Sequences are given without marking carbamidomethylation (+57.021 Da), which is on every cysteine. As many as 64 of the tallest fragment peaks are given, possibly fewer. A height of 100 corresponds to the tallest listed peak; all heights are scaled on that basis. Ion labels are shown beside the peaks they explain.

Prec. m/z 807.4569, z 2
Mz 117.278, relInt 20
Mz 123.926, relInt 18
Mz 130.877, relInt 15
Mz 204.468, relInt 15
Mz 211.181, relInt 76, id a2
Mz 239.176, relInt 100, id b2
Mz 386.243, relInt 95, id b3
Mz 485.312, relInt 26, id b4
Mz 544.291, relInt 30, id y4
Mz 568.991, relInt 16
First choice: [Delta:H(2)C(2)]-IVFVLSSALNPWNK (confidence 40%)

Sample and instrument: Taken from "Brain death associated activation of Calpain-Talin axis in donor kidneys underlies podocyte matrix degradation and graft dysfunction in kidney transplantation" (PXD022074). The biological source of the sample is Homo sapiens. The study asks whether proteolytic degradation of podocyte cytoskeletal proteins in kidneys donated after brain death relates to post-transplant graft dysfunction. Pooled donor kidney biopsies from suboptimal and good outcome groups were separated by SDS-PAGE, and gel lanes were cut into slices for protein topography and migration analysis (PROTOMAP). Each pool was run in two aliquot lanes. Recorded for this sample: run type: fraction series; material: kidney cortex biopsy, pooled; fraction: gel slice 15. The digestion used trypsin. Data were collected on Q Exactive HF.